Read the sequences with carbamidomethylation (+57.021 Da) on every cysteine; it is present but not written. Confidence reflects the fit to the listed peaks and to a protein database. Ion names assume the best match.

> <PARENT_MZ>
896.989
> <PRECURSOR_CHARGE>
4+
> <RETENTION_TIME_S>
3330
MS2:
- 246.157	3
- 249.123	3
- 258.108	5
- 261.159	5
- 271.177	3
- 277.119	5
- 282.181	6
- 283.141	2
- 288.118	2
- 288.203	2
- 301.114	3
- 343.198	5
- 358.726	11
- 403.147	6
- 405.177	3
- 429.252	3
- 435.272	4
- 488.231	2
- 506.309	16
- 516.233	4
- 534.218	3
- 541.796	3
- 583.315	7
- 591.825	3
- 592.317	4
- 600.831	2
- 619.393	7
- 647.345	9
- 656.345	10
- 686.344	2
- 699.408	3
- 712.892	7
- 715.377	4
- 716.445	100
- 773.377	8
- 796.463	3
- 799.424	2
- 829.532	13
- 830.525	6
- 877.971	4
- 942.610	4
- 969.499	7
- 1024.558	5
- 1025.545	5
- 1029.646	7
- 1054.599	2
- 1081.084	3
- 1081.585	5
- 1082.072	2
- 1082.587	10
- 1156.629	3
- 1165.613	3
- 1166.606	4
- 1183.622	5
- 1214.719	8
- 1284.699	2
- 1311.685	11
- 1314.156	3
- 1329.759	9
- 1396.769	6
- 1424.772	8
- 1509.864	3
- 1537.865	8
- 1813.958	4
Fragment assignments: 716.445 y6; 506.309 y4; 829.532 y7; 1311.685 b12; 358.726 y6(2+); 1082.587 b10; 656.345 b12(2+); 647.345 b12-18(2+); 1329.759 y12; 773.377 b7; 1214.719 y11; 1424.772 b13; 1537.865 b14; 583.315 b11-18(2+); 712.892 b13(2+); 969.499 b9; 619.393 y5; 1029.646 y9; 403.147 b4; 282.181 internal PIA; 1183.622 b11; 1024.558 y18(2+); 277.119 internal FE; 258.108 internal EQ; 261.159 internal IF; 1081.585 y19(2+) isotope; 343.198 internal LTQ; 592.317 b11(2+); 877.971 y16-17(2+); 435.272 y3; 942.610 y8; 1166.606 b11-17; 1813.958 b16; 516.233 b5; 1165.613 b11-18; 249.123 internal FE-28; 301.114 internal DGQ; 534.218 internal FEQE; 541.796 b10(2+); 271.177 y2-17; 699.408 y6-17; 1081.084 y19(2+); 405.177 internal FEQ; 1509.864 a14; 429.252 internal PIAF; 288.118 b3; 288.203 y2; 488.231 a5
Peptide: SGE[Methyl]DITRPVLTQIIFEQEGKDGQSLLPIAFLR
Confidence in the match: 75%
Next best: SGED[Methyl]ITRPVLTQIIFEQEGKDGQSLLPIAFLR (prob. 15%)
These differ only in where the modification sits.
Protein: Polyhydroxyalkanoate synthesis repressor PhaR (LMG27198_11210, A0A9W6GSC4)

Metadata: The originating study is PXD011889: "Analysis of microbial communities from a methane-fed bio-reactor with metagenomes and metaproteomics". Microbial communities from a methane-fed bioreactor using selenate as the electron acceptor were studied to link community members to methane oxidation and selenate reduction. Metagenomes from biological replicates served as the protein database for metaproteomic detection of expressed proteins. Digestion: trypsin. Mass spectrometer: Q Exactive Plus. Fragmentation method: HCD.